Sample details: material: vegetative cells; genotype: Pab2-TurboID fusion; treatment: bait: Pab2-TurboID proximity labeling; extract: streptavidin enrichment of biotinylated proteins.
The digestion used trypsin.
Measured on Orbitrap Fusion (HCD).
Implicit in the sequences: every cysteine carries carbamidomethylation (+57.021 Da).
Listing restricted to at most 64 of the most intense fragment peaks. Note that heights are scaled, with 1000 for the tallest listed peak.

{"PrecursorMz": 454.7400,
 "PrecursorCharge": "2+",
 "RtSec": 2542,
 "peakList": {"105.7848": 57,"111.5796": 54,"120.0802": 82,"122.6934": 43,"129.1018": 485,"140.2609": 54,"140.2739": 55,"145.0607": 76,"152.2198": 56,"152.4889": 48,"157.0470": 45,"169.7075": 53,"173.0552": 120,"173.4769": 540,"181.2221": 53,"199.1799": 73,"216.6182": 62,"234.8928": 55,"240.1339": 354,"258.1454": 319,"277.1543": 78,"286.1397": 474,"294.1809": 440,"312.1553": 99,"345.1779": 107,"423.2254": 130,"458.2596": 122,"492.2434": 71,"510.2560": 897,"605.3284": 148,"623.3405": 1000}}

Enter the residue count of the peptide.
Residues: 8.

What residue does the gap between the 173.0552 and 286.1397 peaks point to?
Here the gap is 113.0845, a match for leucine or isoleucine (L/I) with its residue mass of 113.0841.

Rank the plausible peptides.
  DGLLSEKF (99%)

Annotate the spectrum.
623.3405 = y5, 510.2560 = y4, 286.1397 = b3, 294.1809 = y2, 258.1454 = a3, 605.3284 = y5-H2O, 423.2254 = y3, 458.2596 = internal LSEK, 173.0552 = b2, 345.1779 = internal SEK, 120.0802 = immonium F, 277.1543 = y2-NH3, 145.0607 = a2, 492.2434 = y4-H2O

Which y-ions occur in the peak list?
y2, y3, y4 and y5.